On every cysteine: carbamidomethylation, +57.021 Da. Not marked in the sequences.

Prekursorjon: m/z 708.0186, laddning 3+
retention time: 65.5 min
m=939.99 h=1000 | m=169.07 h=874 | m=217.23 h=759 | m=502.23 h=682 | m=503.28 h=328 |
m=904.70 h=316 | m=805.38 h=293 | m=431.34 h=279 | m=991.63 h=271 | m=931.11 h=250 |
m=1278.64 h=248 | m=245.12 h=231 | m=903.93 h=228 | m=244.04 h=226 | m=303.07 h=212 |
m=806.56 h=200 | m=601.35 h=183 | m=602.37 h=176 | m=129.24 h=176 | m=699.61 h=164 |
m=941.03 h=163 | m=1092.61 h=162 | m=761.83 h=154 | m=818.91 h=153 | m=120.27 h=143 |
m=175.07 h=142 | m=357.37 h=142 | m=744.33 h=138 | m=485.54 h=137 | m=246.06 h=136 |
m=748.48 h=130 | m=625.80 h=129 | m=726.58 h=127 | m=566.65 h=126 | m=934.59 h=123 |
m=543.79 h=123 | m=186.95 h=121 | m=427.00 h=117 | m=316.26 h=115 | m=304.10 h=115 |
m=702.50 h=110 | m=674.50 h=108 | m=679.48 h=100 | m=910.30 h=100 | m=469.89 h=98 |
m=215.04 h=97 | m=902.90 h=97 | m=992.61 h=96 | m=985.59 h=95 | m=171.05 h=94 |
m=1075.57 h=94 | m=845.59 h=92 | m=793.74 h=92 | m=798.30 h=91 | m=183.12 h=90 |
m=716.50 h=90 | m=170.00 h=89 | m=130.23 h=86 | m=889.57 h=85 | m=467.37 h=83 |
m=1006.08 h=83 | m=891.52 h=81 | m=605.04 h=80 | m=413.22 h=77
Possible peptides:
- IMAGIDKDWTGEGFVAQGAR	very high
Modifications: none
Theoretical neutral mass: 2121.0313 Da
Error: +1.2 ppm
Explained intensity: 41%
Backbone bonds with an ion: 13 of 19
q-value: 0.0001
Protein match: Energy-dependent translational throttle protein EttA (ettA, A0A1S1P0Y7)
Organism: Methylorubrum extorquens
Measured neutral mass: 2121.034 Da
Order not fixed by the main ion series: I1-M2, G4-I5, D6-D8, F14-V15, G18-A19
Annotation:
120.27 F immonium
175.07 y1
217.23 a2
245.12 b2
303.07 y3
316.26 b3
413.22 y4-H2O
431.34 y4
502.23 y5
566.65 b10^2
601.35 y6 or b6
748.48 y7
761.83 b14^2 or y14^2
805.38 y8
818.91 y15^2
903.93 y17^2
910.30 b17^2
934.59 y9
991.63 y10
992.61 y10 M+1
1092.61 y11
1278.64 y12

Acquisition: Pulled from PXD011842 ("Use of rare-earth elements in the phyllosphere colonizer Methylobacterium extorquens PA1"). Sample from Methylorubrum extorquens PA1. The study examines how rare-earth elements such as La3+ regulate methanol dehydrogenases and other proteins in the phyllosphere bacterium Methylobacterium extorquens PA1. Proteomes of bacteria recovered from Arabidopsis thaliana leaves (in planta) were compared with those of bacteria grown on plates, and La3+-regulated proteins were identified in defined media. Proteins were subjected to digestion with trypsin. Spectra from Orbitrap Fusion, fragmentation method HCD. MS2 resolution: low (0.5 m/z tolerance).